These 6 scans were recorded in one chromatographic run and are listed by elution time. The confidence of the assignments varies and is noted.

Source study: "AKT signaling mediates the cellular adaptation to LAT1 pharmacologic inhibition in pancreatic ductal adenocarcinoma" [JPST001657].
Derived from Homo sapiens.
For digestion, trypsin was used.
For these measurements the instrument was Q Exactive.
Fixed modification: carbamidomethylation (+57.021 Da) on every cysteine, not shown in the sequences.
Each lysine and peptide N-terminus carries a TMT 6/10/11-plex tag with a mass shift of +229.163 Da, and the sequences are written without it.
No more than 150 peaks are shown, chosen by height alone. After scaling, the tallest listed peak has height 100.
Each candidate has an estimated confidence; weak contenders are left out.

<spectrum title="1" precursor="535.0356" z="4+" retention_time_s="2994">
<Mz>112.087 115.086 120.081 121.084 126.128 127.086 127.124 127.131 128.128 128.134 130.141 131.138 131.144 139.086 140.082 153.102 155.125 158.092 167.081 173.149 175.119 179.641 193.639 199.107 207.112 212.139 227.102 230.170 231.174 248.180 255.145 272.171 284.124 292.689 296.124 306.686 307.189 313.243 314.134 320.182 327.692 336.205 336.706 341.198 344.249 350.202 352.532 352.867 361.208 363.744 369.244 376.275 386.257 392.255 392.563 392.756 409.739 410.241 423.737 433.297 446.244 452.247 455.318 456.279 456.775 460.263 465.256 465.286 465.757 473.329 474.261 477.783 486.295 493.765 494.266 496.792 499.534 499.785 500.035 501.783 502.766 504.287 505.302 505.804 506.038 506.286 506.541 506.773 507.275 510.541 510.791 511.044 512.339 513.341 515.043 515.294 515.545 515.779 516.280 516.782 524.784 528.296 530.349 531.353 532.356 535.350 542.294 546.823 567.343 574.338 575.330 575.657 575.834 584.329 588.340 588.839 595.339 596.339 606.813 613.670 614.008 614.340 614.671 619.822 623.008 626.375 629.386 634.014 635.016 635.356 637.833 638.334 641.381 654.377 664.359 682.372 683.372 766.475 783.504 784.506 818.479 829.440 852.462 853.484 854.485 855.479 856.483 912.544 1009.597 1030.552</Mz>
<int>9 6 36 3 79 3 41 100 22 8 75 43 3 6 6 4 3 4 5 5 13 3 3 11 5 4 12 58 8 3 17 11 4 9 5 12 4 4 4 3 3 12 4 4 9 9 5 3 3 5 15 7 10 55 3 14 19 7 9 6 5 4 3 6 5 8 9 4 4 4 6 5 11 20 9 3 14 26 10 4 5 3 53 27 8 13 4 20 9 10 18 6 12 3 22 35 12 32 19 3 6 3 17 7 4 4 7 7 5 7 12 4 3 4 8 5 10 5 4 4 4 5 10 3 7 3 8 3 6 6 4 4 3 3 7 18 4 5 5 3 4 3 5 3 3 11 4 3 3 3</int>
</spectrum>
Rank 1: RPESFTT(ph)PEGPKPR
Assignment confidence: 90%
Other candidates: RPESFT(ph)TPEGPKPR (5%)
Too few site-determining ions to place the modification firmly.
Matched intensity: 58%
Observed mass: 2136.113 Da
Peaks accounted for (best match): reporter = 127.131, reporter = 126.128, reporter = 130.141, tag ion = 230.170, y5^2 = 392.255, y7^2 = 505.302, reporter = 131.138, reporter = 127.124, F immonium = 120.081, b7-98^2 = 515.779, y7^2 M+1 = 505.804, reporter = 128.128, b7-98^2 M+1 = 516.280, b4-17 = 682.372, parent-98^4 M+1 = 510.791, y2-17 = 255.145, y5^2 M+1 = 392.756, y1 = 175.119, b3^2 = 306.686, GPK internal = 512.339, y2 = 272.171, b3-17 = 595.339, parent-98^4 = 510.541, R-17 immonium = 112.087, b4^2 = 350.202, b5^2 = 423.737, b6-18^2 = 465.256, reporter = 128.134, tag ion M+1 = 231.174, y8-98^2 = 546.823, b6^2 = 474.261, parent-98^4 M+2 = 511.044, y5 = 783.504, b3-17 M+1 = 596.339, PES-18 internal = 296.124, y5-17 = 766.475, y4^2 = 363.744, b4-17 M+1 = 683.372, y1-17 = 158.092, b6-18^2 M+1 = 465.757, b4-18^2 = 341.198, PES internal = 314.134, PEG internal = 284.124, b3^2 M+1 = 307.189, EGPK internal = 641.381, b1^2 = 193.639, reporter = 131.144, b7-98^2 M+2 = 516.782, F immonium M+1 = 121.084, y7-17^2 = 496.792, y7 = 1009.597, y6 = 912.544, b7-98 = 1030.552, b5-17 = 829.440, GPK internal M+1 = 513.341, y5 M+1 = 784.506

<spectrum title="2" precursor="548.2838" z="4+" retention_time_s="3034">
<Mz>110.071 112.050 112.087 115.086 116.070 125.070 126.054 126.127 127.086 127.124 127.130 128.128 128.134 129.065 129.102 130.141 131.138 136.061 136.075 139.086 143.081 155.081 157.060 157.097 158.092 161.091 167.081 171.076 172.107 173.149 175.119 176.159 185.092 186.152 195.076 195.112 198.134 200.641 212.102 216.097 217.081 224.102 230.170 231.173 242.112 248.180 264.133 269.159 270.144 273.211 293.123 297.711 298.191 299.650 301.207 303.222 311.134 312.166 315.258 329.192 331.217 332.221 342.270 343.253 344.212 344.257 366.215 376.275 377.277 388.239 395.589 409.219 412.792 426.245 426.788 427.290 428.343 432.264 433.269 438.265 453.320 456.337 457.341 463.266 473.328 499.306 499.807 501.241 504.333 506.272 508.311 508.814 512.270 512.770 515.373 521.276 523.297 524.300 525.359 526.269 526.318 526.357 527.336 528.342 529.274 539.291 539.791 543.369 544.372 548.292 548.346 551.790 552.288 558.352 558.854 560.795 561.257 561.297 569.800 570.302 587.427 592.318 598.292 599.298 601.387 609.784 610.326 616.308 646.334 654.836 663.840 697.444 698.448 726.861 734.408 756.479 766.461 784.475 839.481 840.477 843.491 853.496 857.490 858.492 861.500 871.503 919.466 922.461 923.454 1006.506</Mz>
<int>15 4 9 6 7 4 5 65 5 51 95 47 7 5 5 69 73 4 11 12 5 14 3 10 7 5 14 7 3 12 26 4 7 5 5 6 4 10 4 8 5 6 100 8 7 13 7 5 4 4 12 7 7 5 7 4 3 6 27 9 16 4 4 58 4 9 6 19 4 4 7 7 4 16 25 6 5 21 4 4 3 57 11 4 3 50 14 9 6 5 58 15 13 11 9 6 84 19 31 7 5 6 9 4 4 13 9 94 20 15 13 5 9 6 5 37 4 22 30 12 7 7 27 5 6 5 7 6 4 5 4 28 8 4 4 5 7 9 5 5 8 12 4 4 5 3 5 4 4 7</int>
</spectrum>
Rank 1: IISPGSSTPSSTRS(ph)PPPGR
Assignment confidence: 45%
Other candidates: IISPGSSTPS(ph)STRSPPPGR (20%); IISPGSSTPSS(ph)TRSPPPGR (20%); IISPGSSTPSST(ph)RSPPPGR (10%)
Too few site-determining ions to place the modification firmly.
Observed mass: 2189.106 Da
Peaks accounted for (best match): tag ion = 230.170, reporter = 127.130, b3 = 543.369, y5 = 523.297, reporter = 131.138, reporter = 130.141, reporter = 126.127, b1 = 343.253, b2 = 456.337, reporter = 127.124, reporter = 128.128, y11-98^2 = 560.795, b3-18 = 525.359, b5 = 697.444, a1 = 315.258, y1 = 175.119, y11-98^2 M+1 = 561.297, b3 M+1 = 544.372, y5 M+1 = 524.300, y4 = 426.245, PG internal = 155.081, SP-18 internal = 167.081, y10-98^2 = 512.270, b7-18 = 853.496, y10-98^2 M+1 = 512.770, b2 M+1 = 457.341, SP-28 internal = 157.097, y3 = 329.192, a3 = 515.373, b6 = 784.475, b1 M+1 = 344.257, R-17 immonium = 112.087, b5 M+1 = 698.448, tag ion M+1 = 231.173, y6-98 = 592.318, y4-17 = 409.219, SP internal = 185.092, SPG internal = 242.112, b6-18 = 766.461, reporter = 128.134, y1-17 = 158.092, b3-18 M+1 = 526.357, y3-17 = 312.166, SPG-18 internal = 224.102, PP internal = 195.112, y11^2 = 609.784, PG-28 internal = 127.086, a6 = 756.479, a2 = 428.343, y5-17 = 506.272, y13-98^2 = 654.836, b16-18^2 = 922.461, PSSTR internal = 529.274, y15-98^2 = 726.861, y10^2 = 561.257, b7 = 871.503

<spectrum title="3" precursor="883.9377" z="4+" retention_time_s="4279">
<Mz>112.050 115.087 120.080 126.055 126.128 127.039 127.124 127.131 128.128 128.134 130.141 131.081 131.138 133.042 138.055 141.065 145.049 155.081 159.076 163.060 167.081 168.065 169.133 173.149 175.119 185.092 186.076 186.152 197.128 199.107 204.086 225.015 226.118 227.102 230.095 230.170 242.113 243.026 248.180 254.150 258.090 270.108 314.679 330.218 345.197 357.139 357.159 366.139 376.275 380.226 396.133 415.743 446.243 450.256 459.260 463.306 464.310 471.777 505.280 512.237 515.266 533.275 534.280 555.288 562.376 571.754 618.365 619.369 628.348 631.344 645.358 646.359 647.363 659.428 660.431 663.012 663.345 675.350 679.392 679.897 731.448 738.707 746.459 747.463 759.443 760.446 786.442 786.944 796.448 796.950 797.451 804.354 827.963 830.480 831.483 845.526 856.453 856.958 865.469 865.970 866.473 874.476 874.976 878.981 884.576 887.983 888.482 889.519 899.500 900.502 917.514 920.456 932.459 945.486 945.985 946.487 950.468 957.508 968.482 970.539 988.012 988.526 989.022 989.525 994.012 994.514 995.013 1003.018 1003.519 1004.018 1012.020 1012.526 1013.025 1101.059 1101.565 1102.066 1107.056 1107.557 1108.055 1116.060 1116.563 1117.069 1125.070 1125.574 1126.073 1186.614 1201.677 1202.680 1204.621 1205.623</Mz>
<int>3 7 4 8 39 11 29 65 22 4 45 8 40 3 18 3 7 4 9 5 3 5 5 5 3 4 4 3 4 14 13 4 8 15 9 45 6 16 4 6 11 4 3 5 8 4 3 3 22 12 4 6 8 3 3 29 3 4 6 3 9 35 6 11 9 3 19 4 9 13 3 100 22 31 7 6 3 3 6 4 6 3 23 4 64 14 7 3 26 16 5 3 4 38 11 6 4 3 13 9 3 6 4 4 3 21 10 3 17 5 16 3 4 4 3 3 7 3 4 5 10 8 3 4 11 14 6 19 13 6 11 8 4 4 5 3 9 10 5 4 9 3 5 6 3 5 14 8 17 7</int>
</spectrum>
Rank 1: DTSLLASATDPEPCSS(ph)PHRPQMVSPVSK
Assignment confidence: 80%
Other candidates: DTSLLASATDPEPCS(ph)SPHRPQMVSPVSK (15%)
Too few site-determining ions to place the modification firmly.
Observed mass: 3531.722 Da
Peaks accounted for (best match): b4 = 646.359, reporter = 127.131, b5 = 759.443, tag ion = 230.170, reporter = 130.141, reporter = 131.138, reporter = 126.128, b6 = 830.480, b3 = 533.275, y4 = 659.428, y2 = 463.306, reporter = 127.124, y12^2 = 796.448, y5 = 746.459, b4 M+1 = 647.363, y1 = 376.275, reporter = 128.128, y16-98^2 = 1003.018, a4 = 618.365, b10 = 1204.621, b7-18 = 899.500, y12^2 M+1 = 796.950, b7 = 917.514, PE internal = 227.102, b5 M+1 = 760.446, y9 = 1201.677, PE-28 internal = 199.107, y16-98^2 M+1 = 1003.519, b6 M+1 = 831.483, PC internal = 258.090, b4-18 = 628.348, y18-98^2 M+1 = 1116.563, y3 = 562.376, PC-28 internal = 230.095, b3-18 = 515.266, AS internal = 159.076, PQ internal = 226.118, AS-28 internal = 131.081, y9 M+1 = 1202.680, b2 = 446.243, b1 = 345.197, y4 M+1 = 660.431, b10 M+1 = 1205.623, y10^2 = 679.392, a3 = 505.280, y14-98^2 = 874.476, y16-98^2 M+2 = 1004.018, y6 = 845.526, a5 = 731.448, b3 M+1 = 534.280, PV-28 internal = 169.133, b7-18 M+1 = 900.502, y12^2 M+2 = 797.451, b8-18 = 970.539, b10-18 = 1186.614, y4^2 = 330.218, y5 M+1 = 747.463, y18-98^2 = 1116.060, SP internal = 185.092, PV internal = 197.128, y14-98^2 M+1 = 874.976, y10^2 M+1 = 679.897, reporter = 128.134, a4 M+1 = 619.369, AS-18 internal = 141.065, SP-18 internal = 167.081, y18-98^2 M+2 = 1117.069, C(cam) immonium = 133.042, a7 = 889.519, y2 M+1 = 464.310, PQM internal = 357.159

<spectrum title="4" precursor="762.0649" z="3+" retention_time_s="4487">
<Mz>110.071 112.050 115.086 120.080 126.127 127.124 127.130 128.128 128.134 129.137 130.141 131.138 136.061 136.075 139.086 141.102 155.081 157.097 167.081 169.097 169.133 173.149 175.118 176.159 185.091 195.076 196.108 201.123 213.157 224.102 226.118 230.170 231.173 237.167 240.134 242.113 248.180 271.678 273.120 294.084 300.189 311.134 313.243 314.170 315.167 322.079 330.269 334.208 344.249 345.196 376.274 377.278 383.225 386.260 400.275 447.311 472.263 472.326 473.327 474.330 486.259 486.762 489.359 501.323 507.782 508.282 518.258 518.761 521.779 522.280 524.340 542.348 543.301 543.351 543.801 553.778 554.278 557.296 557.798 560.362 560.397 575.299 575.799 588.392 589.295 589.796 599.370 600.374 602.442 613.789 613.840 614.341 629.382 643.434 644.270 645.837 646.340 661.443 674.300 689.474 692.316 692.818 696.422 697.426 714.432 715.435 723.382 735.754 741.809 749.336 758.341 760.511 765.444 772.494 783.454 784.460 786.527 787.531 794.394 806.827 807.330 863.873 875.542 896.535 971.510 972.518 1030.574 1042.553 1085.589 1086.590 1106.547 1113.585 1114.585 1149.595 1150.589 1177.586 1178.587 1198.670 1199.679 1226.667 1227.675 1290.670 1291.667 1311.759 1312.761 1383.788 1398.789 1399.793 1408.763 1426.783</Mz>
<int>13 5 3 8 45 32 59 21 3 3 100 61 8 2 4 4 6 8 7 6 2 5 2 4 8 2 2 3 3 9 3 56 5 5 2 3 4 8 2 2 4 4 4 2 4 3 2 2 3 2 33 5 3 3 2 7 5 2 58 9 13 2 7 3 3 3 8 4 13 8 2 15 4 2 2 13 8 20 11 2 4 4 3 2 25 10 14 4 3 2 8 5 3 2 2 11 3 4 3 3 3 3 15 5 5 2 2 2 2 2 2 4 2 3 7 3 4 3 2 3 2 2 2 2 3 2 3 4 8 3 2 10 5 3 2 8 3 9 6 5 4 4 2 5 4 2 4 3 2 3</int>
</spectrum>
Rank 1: RPM(ox)EFEAALLSPGS(ph)PK
Assignment confidence: 95%
Matched intensity: 65%
Observed mass: 2283.173 Da
Peaks accounted for: reporter = 130.141, reporter = 131.138, reporter = 127.130, y2 = 473.327, tag ion = 230.170, reporter = 126.127, y1 = 376.274, reporter = 127.124, b8^2 = 589.295, reporter = 128.128, y3-98 = 542.348, y5-98 = 696.422, y4-98 = 599.370, b7^2 = 553.778, b9^2 = 645.837, b8-64 = 1113.585, b8^2 M+1 = 589.796, y2 M+1 = 474.330, SPG-18 internal = 224.102, b7^2 M+1 = 554.278, b8 = 1177.586, b6^2 = 518.258, y3-98^2 = 271.678, F immonium = 120.080, y6-98 = 783.454, b8-64 M+1 = 1114.585, y2^2 = 237.167, y1 M+1 = 377.278, tag ion M+1 = 231.173, y5-98 M+1 = 697.426, b9-64 = 1226.667, b9 = 1290.670, y4-98 M+1 = 600.374, b7-64 = 1042.553, b9-64 M+1 = 1227.675, y4-98^2 = 300.189, b6^2 M+1 = 518.761, b8 M+1 = 1178.587, a8 = 1149.595, b9^2 M+1 = 646.340, SPG internal = 242.113, reporter = 129.137, b6-64 = 971.510, b11-64 = 1426.783, PGS(ph) internal = 322.079, reporter = 128.134, y6-98 M+1 = 784.460, y3-98 M+1 = 543.351, b9 M+1 = 1291.667, y7-98 = 896.535, b7 = 1106.547, b6-64 M+1 = 972.518, a8 M+1 = 1150.589, y5 = 794.394

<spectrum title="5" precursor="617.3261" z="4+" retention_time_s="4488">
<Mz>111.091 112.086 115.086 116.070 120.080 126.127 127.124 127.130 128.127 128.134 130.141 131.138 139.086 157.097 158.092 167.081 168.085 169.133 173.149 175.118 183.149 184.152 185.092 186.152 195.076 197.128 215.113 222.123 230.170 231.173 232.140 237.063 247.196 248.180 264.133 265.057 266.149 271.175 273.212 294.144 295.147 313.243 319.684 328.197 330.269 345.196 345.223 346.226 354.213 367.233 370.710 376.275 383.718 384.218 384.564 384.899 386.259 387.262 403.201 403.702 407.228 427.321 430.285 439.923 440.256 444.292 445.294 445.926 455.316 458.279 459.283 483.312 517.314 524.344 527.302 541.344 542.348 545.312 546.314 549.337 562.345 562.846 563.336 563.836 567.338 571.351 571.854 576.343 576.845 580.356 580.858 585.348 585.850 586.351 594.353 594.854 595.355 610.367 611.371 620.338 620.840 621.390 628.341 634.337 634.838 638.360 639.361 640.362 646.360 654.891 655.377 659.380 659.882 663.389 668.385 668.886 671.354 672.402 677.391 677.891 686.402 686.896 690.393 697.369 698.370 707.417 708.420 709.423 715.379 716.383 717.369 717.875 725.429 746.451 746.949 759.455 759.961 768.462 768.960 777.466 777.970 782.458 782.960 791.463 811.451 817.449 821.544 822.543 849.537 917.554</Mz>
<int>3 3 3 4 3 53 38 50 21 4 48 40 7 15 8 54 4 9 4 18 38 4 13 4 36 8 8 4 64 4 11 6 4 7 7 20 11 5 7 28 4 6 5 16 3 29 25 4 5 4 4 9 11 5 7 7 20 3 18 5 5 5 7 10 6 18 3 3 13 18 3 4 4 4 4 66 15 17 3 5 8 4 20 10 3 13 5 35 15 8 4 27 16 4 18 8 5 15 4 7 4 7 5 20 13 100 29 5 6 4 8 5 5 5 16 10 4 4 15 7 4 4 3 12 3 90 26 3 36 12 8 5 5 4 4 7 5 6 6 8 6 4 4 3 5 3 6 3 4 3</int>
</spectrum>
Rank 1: DLSTS(ph)PKPSPIPS(ph)PVLGR
Assignment confidence: 85%
Other candidates: DLSTSPKPS(ph)PIPS(ph)PVLGR (15%)
Too few site-determining ions to place the modification firmly.
Matched intensity: 51%
Observed mass: 2465.275 Da
Peaks accounted for (best match): y7-98 = 707.417, y5 = 541.344, tag ion = 230.170, reporter = 126.127, reporter = 127.130, reporter = 130.141, reporter = 131.138, reporter = 127.124, b5-98 = 715.379, b1 = 345.196, b7-98^2 = 585.348, y7-98 M+1 = 708.420, y3 = 345.223, reporter = 128.127, b7^2 = 634.337, b2 = 458.279, y7^2 = 403.201, y1 = 175.118, y4 = 444.292, b3 = 545.312, b7-98^2 M+1 = 585.850, y3-17 = 328.197, y6-98 = 610.367, b9-98^2 = 677.391, KPS internal = 542.348, b7^2 M+1 = 634.838, b5-98 M+1 = 716.383, y2 = 232.140, y2-17 = 215.113, b9-18^2 = 717.369, y1-17 = 158.092, b9-98^2 M+1 = 677.891, a2 = 430.285, b4 = 646.360, y7^2 M+1 = 403.702, y5^2 = 271.175, b9-18^2 M+1 = 717.875, y7-98^2 = 354.213, tag ion M+1 = 231.173, b11-98^2 = 782.458, b7-98^2 M+2 = 586.351, PVLG internal = 367.233, y6-98 M+1 = 611.371, b11-98^2 M+1 = 782.960, reporter = 128.134, PKPSPI internal = 849.537, y3 M+1 = 346.226, a3 = 517.314, b3-18 = 527.302, R-17 immonium = 112.086, b2 M+1 = 459.283, y7-98 M+2 = 709.423, b3 M+1 = 546.314, y4 M+1 = 445.294, y9-98 = 917.554

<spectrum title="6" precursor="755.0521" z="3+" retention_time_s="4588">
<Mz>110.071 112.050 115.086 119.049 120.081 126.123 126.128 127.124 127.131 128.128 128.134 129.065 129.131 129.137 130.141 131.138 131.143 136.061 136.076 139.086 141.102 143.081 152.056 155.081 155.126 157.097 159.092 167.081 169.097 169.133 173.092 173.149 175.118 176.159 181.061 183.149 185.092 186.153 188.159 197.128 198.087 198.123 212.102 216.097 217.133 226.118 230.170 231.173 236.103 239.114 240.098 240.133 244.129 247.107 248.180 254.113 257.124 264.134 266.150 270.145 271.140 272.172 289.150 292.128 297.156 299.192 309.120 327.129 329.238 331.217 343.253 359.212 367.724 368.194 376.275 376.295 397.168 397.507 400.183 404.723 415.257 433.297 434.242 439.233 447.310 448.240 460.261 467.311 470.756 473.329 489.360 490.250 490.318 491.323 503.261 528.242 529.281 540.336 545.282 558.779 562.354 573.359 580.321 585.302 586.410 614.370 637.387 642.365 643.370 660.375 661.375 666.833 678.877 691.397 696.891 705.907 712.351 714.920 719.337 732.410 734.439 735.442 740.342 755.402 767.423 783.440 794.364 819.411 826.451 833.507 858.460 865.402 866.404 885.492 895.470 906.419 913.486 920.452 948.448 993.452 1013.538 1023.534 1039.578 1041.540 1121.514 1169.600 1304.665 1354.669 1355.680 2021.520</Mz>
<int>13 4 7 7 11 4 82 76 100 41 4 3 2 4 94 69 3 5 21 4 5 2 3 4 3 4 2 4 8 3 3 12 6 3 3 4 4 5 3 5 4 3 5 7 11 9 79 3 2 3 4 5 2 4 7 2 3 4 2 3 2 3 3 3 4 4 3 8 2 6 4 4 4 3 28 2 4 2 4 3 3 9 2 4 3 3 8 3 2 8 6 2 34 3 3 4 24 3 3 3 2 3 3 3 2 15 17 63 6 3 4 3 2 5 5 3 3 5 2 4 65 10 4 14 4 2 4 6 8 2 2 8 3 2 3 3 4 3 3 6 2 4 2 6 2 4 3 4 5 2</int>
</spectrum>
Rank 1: TES(ph)LPSSQQYVPFGGK
Assignment confidence: 99%
Matched intensity: 70%
Observed mass: 2262.134 Da
Peaks accounted for: reporter = 127.131, reporter = 130.141, reporter = 126.128, tag ion = 230.170, reporter = 127.124, reporter = 131.138, y5 = 734.439, b4-98 = 642.365, reporter = 128.128, y3 = 490.318, y1 = 376.275, b3-98 = 529.281, Y immonium = 136.076, y4 = 637.387, F immonium = 120.081, y5 M+1 = 735.442, y2 = 433.297, b6-98 = 826.451, b2 = 460.261, SQ internal = 216.097, b1 = 331.217, b8-98 = 1041.540, b4-98 M+1 = 643.370, b7-18 = 993.452, VP internal = 197.128, y5^2 = 367.724, PS-18 internal = 167.081, QY-28 internal = 264.134, PSSQ internal = 400.183, y5-17^2 = 359.212, SQ-18 internal = 198.087, reporter = 129.137, b7-98 = 913.486, b9-98 = 1169.600, PS-28 internal = 157.097, PSSQQ internal = 528.242, PS internal = 185.092, b4 = 740.342, reporter = 128.134, reporter = 126.123, QQ internal = 257.124, QY internal = 292.128, b6-18 = 906.419, VP-28 internal = 169.133, y3 M+1 = 491.323, reporter = 131.143, a4 = 712.351, tag ion M+1 = 231.173, b8-18 = 1121.514, y6 = 833.507, reporter = 129.131